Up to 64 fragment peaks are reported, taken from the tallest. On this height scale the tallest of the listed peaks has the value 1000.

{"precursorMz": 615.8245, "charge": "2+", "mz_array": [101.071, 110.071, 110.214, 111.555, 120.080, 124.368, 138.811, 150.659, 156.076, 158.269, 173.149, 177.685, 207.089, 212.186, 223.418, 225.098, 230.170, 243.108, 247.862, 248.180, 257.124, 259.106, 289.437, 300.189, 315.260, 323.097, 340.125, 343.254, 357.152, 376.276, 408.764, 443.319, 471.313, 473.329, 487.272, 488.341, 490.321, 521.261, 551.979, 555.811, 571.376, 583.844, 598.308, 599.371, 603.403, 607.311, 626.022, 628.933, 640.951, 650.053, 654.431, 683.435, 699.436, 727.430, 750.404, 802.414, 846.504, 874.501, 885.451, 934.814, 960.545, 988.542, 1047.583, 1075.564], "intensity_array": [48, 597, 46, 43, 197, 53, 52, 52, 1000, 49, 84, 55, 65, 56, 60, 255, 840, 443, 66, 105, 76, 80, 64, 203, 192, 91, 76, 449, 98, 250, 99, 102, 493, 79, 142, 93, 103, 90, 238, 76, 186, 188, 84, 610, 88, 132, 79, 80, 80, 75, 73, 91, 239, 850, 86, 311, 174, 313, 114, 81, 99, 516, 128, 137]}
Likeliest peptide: (+229.16)-LQQQFNSH [secure]
PTMs: a TMT 6/10/11-plex tag on the N-terminus | Mass error: -0.9 ppm | Explained intensity: 68% | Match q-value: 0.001 | Order not shown by the fragments: none
Peaks accounted for: {"y1": 156.076, "b4": 727.430, "cleaved tag": 230.170, "b3": 599.371, "immonium H": 110.071, "b6": 988.542, "b2": 471.313, "b1": 343.254, "y2": 243.108, "b5": 874.501, "y2-H2O": 225.098, "a4": 699.436, "immonium F": 120.080, "a1": 315.260, "a3": 571.376, "a5": 846.504, "b7": 1075.564, "prec-NH3(2+)": 607.311, "a7": 1047.583, "a2": 443.319, "a6": 960.545, "y3": 357.152, "y3-NH3": 340.125, "internal QQ": 257.124, "immonium Q": 101.071}

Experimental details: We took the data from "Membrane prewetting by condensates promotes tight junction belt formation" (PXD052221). The sample analysed here came from Canis lupus familiaris. Sample details: strain: MDCK-II. Proteins were subjected to digestion with trypsin. The instrument used was Orbitrap Fusion Lumos.